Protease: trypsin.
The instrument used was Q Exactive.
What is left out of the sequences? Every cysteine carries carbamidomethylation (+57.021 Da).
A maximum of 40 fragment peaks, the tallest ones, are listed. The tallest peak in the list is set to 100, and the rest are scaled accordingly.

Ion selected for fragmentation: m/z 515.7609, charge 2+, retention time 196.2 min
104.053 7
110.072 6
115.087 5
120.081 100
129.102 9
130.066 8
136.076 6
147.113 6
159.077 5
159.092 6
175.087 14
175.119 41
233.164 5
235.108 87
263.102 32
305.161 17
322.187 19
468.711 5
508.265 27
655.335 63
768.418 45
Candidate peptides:
* DFIFWFR [probable, 85%]
* DFLFWFR [outside chance, 15%]
Chemical formula: C54H67N11O10
Monoisotopic mass: 1029.5072 Da
Explained peaks (top candidate):
104.053 7 none
110.072 6 none
115.087 5 none
120.081 100 immonium F
129.102 9 none
130.066 8 none
136.076 6 none
147.113 6 none
159.077 5 none
159.092 6 immonium W
175.087 14 none
175.119 41 y1
233.164 5 none
235.108 87 a2
263.102 32 b2
305.161 17 y2-NH3
322.187 19 y2
468.711 5 none
508.265 27 y3
655.335 63 y4
768.418 45 y5